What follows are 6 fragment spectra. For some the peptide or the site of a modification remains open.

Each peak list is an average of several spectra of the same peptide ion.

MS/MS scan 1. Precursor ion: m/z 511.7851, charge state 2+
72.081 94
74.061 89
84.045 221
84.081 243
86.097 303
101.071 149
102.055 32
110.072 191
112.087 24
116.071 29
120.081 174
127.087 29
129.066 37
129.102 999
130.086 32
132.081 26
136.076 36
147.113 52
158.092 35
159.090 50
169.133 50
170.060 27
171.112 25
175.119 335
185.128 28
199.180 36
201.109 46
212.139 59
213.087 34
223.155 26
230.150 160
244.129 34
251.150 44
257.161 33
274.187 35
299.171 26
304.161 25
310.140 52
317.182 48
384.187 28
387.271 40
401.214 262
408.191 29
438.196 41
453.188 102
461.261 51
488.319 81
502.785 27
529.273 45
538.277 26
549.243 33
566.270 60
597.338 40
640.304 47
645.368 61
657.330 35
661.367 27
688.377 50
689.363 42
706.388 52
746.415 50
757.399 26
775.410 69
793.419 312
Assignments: y1 +R at 175.119; y2 +V at 274.187; y3 +L at 387.271; y4 +T at 488.319; y5 +W[Dioxidation] at 706.388; y6 +S at 793.419; y7++ +K at 461.261; b2 +TK at 230.150; b3 +S at 317.182; y1-NH3 at 158.092; y2-NH3 at 257.161; y5-H2O at 688.377; y5-NH3 at 689.363; y6-H2O at 775.410; b2-H2O at 212.139; b3-H2O at 299.171; b5-NH3++ at 310.140; a1 at 74.061; parent-H2O++ at 502.785; imm(V) at 72.081; imm(K-NH3) at 84.081; imm(L/I) at 86.097; imm(R-NH3) at 112.087; imm(W) at 159.090
Assignment: TKSW[Dioxidation]TLVR
Est. probability: 0.99
Monoisotopic mass: 1021.5556 Da
Matched intensity: 41%
Cleavages seen: 7 of 7
Source protein: Small ribosomal subunit protein uS17 (rpsQ, P0AG63)

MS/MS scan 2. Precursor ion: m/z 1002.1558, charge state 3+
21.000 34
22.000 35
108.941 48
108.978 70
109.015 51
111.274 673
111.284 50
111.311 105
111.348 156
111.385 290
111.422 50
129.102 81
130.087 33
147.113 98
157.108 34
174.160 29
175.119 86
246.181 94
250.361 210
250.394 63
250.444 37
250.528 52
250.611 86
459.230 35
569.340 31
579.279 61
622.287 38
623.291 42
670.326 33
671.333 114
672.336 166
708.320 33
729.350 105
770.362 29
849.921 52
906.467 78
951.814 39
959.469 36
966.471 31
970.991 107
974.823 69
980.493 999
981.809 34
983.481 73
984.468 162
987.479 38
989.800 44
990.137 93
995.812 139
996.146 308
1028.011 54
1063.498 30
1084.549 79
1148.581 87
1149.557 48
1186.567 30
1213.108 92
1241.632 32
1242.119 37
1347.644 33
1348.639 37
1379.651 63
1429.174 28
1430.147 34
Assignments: y1 +K at 147.113; y2 +V at 246.181; y5 +GM[Oxidation]E at 579.279; y6 +E at 708.320; b5 at 569.340; b11 at 1186.567; b13++ +RD at 729.350; b15++ +QL at 849.921; b16++ +L at 906.467; b17++ +E at 970.991; b18++ +N at 1028.011; b19++ +L at 1084.549; y1-H2O at 129.102; y1-NH3 at 130.087; parent-H2O+++ at 996.146
Assignment: RAVIESENSAERDQLLENLQ[Deamidated]EGM[Oxidation]EVK
Est. probability: 0.99
Monoisotopic mass: 3003.4455 Da
Matched intensity: 20%
Cleavages seen: 12 of 25
Source protein: Small ribosomal subunit protein bS1 (rpsA, P0AG67)

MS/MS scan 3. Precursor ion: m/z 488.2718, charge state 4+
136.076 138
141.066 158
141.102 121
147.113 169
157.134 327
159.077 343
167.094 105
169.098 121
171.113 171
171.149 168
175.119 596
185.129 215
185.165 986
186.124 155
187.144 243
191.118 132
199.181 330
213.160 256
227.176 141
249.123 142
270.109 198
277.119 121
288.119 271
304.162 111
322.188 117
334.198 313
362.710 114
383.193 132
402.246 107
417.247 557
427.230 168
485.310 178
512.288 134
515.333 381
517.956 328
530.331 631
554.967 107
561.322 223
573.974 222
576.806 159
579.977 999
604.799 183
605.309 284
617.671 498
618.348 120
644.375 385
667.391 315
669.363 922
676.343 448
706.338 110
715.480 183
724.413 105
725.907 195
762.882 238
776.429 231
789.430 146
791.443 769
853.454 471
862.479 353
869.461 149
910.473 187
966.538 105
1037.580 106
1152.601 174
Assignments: y1 +R at 175.119; y2 +E at 304.162; y3 +L at 417.247; y4 +I at 530.331; y5 +H at 667.391; y5++ at 334.198; y7 +GE at 853.454; y7++ at 427.230; y8 +L at 966.538; y9 +A at 1037.580; y10 +D at 1152.601; y10++ at 576.806; y11++ +K[Carbamidomethyl] at 669.363; y12++ +I at 725.907; y13++ +T at 776.429; y13+++ at 517.956; y15++ +GE at 869.461; y15+++ at 579.977; y16+++ +L at 617.671; b2 +VL at 213.160; a2 at 185.165; internal AL-CO at 157.134; internal LG at 171.113; internal AL at 185.129; internal IL-CO at 199.181; internal IL at 227.176; internal GET-H2O at 270.109; internal GET at 288.119
Assignment: VLGETIK[Carbamidomethyl]DALGEHILER
Est. probability: 0.90
Alternative assignments: VLGETIKD[Carbamidomethyl]ALGEHILER (0.05)
The doubt is over which residue is modified.
Monoisotopic mass: 1949.0582 Da
Matched intensity: 57%
Cleavages seen: 14 of 16
Source protein: Phosphoenolpyruvate carboxylase (ppc, P00864)

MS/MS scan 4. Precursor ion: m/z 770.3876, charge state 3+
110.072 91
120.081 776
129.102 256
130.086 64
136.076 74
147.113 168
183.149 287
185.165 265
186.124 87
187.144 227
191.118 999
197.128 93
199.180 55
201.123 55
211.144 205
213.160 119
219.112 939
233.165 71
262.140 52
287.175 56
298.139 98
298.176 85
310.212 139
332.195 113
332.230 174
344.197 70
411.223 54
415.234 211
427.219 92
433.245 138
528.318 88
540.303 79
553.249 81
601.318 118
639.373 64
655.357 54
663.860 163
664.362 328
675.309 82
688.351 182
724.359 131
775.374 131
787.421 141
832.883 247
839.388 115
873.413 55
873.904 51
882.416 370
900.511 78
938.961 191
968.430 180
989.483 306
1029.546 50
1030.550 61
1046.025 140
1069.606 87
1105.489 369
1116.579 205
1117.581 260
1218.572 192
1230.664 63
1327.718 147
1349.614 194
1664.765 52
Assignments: y1 +K at 147.113; y3 +GK at 332.230; y6 +YND at 724.359; y7 +D at 839.388; y8 +E at 968.430; y9 +H at 1105.489; y9++ at 553.249; y10 +L at 1218.572; y11 +M at 1349.614; y11++ at 675.309; y13++ +TV at 775.374; y14 +D at 1664.765; y14++ at 832.883; y15++ +V at 882.416; y16++ +L at 938.961; y18++ +LT at 1046.025; b2 +AF at 219.112; b3 +L at 332.195; b4 +T at 433.245; y1-H2O at 129.102; y1-NH3 at 130.086; y15-H2O++ at 873.413; y15-NH3++ at 873.904; b4-H2O at 415.234; b5-H2O at 528.318; a2 at 191.118; internal LV-CO at 185.165; internal GK at 186.124; internal TV at 201.123; internal LV at 213.160; internal VML at 344.197; imm(H) at 110.072; imm(F) at 120.081; imm(Y) at 136.076
Assignment: AFLTLVDTVMLHEDYNDGKK
Est. probability: 0.99
Monoisotopic mass: 2308.1409 Da
Matched intensity: 65%
Cleavages seen: 14 of 19

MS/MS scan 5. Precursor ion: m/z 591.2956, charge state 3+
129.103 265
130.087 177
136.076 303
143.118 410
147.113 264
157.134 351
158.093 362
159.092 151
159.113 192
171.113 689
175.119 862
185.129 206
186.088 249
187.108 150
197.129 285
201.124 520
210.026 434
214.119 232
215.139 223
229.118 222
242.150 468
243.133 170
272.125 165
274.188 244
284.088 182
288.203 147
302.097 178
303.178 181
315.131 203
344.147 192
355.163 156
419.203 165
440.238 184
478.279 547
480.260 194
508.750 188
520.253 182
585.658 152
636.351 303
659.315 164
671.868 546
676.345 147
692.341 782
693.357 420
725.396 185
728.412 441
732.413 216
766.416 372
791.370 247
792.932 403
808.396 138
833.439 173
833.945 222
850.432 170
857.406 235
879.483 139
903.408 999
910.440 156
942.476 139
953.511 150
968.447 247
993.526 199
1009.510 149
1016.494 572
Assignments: y1 +R at 175.119; y3 +GA at 303.178; y4 +H at 440.238; b2 +VA at 171.113; b3 +A at 242.150; y1-NH3 at 158.093; a2 at 143.118; imm(Y) at 136.076
Assignment: VAALEGDVLGSY[Nitrosyl]QHGAR
Est. probability: 0.90
Monoisotopic mass: 1770.8649 Da
Matched intensity: 19%
Cleavages seen: 5 of 16
Source protein: Elongation factor Ts (tsf, P0A6P1)

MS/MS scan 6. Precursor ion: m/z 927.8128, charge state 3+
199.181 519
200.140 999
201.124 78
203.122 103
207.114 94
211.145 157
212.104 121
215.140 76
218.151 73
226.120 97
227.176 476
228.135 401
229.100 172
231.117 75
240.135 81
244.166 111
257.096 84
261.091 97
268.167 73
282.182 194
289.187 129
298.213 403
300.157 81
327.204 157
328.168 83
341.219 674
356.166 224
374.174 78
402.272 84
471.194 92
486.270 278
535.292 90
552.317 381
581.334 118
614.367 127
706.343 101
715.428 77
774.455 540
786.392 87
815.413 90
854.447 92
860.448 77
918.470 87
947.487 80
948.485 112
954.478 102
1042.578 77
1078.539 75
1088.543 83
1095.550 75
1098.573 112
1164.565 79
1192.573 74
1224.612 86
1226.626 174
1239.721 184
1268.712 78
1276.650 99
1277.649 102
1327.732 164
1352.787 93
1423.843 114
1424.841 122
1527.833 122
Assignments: y2 +AK at 218.151; y3 +A at 289.187; y4 +L at 402.272; y7 +AEL at 715.428; y24++ at 1277.649; b2 +NI at 228.135; b3 +V at 327.204; y2-NH3 at 201.124; a2 at 200.140; internal LLA at 298.213; internal LME-H2O at 356.166; internal LME at 374.174
Assignment: NIVGSLMEVGAHNQPESW[Trp->Kynurenin]IAELLAAK
Est. probability: 0.60
Alternative assignments: none of these (0.40)

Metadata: Taxonomy: Escherichia coli. Tandem mass spectra were obtained by HCD.